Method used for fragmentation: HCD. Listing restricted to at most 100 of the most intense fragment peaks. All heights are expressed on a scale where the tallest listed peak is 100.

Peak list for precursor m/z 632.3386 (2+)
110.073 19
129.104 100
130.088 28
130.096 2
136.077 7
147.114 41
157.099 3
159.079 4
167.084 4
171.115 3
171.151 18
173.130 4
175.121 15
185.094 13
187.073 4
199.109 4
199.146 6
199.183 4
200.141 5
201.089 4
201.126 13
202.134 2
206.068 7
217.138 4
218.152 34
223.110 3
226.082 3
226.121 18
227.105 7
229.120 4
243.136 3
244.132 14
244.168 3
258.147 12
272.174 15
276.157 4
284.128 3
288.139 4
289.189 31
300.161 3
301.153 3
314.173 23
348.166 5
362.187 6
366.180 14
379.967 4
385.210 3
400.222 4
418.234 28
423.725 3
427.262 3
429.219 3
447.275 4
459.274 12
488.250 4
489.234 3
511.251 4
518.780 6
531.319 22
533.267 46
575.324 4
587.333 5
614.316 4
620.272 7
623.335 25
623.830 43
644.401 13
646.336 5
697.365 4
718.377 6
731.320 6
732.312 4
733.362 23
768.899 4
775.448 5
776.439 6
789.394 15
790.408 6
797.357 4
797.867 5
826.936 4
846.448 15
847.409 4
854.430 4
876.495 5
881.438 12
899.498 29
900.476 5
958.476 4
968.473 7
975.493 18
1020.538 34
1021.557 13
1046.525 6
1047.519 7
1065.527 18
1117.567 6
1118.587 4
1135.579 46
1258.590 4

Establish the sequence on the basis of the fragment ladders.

The neutral mass calculated from the precursor m/z 632.3386 and charge 2+ is 1262.663 Da.

y ions read from the C-terminal end; the starting point is water plus a proton (19.018):
y1 147.114: +128.096 = K
y2 218.152: +71.038 = A
y3 289.189: +71.037 = A
y4 418.234: +129.045 = E
y5 531.319: +113.085 = L/I
y6 644.401: +113.082 = L/I
y7 775.448: +131.047 = M
y8 876.495: +101.047 = T
y10 1020.538: +144.043 = maybe G + S; order not shown
y11 1135.579: +115.041 = D
Final y -> MH+: 128.09 = K

b series | from N-terminus | start H+ (1.007):
b2 244.132: +243.125 = maybe D + K, or R + S; order not shown
b3 301.153: +57.021 = G
b5 489.234: +188.081 = maybe G + M, or S + T; order not shown
b6 620.272: +131.038 = M
b7 733.362: +113.090 = L/I
b8 846.448: +113.086 = L/I
b9 975.493: +129.045 = E
b10 1046.525: +71.032 = A
b11 1117.567: +71.042 = A
Going from the last b ion to the whole peptide (MH+ minus water): 128.09 = K

Across the two ladders, b 301.153 to the complement of y 876.495: 87.03 = S

KDGSTMLIEAAK, calculated mass 1262.654 Da, is the peptide that was matched. Note that the steps do not separate L from I.

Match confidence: 0.99
Ions assigned: y1-H2O at 129.104; y11 at 1135.579; precursor-NH3²⁺ at 623.830; y1 at 147.114; y2 at 218.152; y10 at 1020.538; y3 at 289.189; y1-NH3 at 130.088; y4 at 418.234; precursor-H2O²⁺ at 623.335; int(IEA) at 314.173; b7 at 733.362; y5 at 531.319; b9 at 975.493; b2-H2O at 226.121; b8 at 846.448; b2 at 244.132; y2-NH3 at 201.126; y6 at 644.401; b2-NH3 at 227.105; b10 M+1 at 1047.519; b6 at 620.272; b11 at 1117.567; b10 at 1046.525; y8 at 876.495; y7 at 775.448; y2-H2O at 200.141; y4-H2O at 400.222; b9²⁺ at 488.250; int(EA) at 201.089; b8²⁺ at 423.725; b5 at 489.234; int(LIEA) at 427.262; b3-NH3 at 284.128; int(IE) at 243.136; b3 at 301.153; int(IEAA) at 385.210